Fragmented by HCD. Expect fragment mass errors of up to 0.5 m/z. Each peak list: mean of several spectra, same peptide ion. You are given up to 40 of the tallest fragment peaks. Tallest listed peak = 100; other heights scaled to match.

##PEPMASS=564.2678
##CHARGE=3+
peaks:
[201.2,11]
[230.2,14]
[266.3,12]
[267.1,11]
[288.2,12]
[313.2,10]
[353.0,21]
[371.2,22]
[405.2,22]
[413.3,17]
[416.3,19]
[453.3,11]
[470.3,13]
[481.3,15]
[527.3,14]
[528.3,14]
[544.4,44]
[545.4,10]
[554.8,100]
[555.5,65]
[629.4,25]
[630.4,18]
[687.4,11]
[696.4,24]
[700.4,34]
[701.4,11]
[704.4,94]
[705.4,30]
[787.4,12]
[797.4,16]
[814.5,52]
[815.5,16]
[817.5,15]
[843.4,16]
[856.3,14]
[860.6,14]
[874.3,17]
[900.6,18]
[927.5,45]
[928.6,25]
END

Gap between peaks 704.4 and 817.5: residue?
Peak-to-peak difference 113.1; matches leucine or isoleucine (L/I), residue mass 113.1.

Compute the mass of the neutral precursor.
Using (m/z − 1.00728) × 3, the mass is 1689.782 Da.

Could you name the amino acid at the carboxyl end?
R (arginine).

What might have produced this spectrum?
{"QLEVC[Carbamidomethyl]EDIC[Carbamidomethyl]QQIR": "99%"}

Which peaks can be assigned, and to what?
y2 = 288.2; b3 = 371.2; y3 = 416.3; b4-NH3 = 453.3; b4 = 470.3; y4-NH3 = 527.3; y4 = 544.4; y4 M+1 = 545.4; b10-H2O^2 = 629.4; y5-NH3 = 687.4; y5 = 704.4; y5 M+1 = 705.4; y6 = 817.5; b7-H2O = 856.3; b7 = 874.3

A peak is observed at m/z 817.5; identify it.
You are looking at y6 at m/z 817.5, which corresponds to the last 6 residues (ICQQIR), charge 1+.